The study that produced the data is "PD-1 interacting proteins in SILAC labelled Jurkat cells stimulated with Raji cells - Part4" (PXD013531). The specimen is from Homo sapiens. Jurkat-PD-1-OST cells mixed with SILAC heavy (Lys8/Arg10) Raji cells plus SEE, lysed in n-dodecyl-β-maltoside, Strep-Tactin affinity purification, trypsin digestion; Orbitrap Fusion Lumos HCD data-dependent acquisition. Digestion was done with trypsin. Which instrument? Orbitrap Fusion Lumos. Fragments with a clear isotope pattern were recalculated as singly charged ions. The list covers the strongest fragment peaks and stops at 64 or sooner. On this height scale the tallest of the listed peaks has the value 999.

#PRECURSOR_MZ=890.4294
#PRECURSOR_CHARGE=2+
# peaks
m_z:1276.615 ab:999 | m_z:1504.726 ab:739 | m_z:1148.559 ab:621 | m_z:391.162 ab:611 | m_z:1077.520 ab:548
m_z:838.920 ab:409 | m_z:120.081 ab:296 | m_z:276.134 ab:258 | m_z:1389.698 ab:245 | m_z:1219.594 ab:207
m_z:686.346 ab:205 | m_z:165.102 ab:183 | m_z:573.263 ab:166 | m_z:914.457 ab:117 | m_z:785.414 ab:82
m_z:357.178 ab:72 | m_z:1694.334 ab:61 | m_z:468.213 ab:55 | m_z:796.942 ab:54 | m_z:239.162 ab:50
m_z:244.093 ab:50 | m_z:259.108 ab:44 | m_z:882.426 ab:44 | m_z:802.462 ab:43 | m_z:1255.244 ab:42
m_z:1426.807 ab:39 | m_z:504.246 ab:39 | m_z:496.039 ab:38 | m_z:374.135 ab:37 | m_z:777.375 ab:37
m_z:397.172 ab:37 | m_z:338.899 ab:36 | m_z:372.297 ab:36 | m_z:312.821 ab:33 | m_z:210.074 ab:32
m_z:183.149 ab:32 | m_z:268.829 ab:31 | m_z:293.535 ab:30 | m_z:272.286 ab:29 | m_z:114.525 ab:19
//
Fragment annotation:
1276.62,y12
1504.73,y14
1148.56,y10
391.16,b3
1077.52,y9
120.08,imm(F)
276.13,b2
1389.70,y13
1219.59,y11
686.35,y6
573.26,y5
914.46,y8
785.41,y7
357.18,internal-QDL
468.21,y4-H2O
244.09,internal-QD
259.11,b2-NH3
504.25,b4
374.14,b3-NH3
Proposed peptide: FQDLGAAYEVLSDSEK[Label:13C(6)15N(2)]
P(correct): 99%
Also possible: none found
Formula: C72[13C]6H118N16[15N]2O29; Matched intensity: 80%; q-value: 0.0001; Observed mass: 1778.844 Da; Residues the ladder does not order: F1-Q2, S12-K16